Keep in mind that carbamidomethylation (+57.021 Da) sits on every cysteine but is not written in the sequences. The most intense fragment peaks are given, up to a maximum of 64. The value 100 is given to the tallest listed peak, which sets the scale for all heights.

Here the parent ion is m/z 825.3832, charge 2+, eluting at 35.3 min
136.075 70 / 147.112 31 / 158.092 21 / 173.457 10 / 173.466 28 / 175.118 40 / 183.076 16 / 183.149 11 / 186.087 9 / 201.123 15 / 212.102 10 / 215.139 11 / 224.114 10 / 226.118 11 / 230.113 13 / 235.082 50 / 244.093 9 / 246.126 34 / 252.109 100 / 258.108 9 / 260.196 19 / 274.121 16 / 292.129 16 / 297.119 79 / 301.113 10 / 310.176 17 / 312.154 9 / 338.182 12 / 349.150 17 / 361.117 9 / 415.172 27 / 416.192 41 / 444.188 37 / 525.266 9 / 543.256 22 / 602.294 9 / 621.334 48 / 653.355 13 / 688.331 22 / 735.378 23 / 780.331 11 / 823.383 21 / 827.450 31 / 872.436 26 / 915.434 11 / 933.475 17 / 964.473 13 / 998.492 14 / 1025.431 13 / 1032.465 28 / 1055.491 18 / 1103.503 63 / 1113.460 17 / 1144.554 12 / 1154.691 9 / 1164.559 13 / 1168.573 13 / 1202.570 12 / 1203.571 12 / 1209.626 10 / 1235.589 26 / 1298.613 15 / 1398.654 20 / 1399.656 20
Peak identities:
m/z 147.112: y(1)
m/z 310.176: y(2)
m/z 525.266: y(4)
m/z 688.331: y(5)
m/z 964.473: y(7)
m/z 1164.559: y(9)
m/z 1235.589: y(10)
m/z 1398.654: y(11)
m/z 252.109: b(2)
m/z 415.172: b(3)
m/z 235.082: b(2)-NH3
m/z 224.114: a(2)
m/z 136.075: immonium Y
m/z 1399.656: y(11) iso1
Hits:
  NHYAAEYIYNTYK (prob. 99%)
Modifications: none | Monoisotopic mass: 1648.7522 Da | Share of listed intensity explained: 30% | Bond coverage: 8 of 12 | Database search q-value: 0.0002 | Neutral mass: 1648.752 Da

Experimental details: The proteins were cleaved with trypsin. Instrument: Orbitrap Fusion, HCD.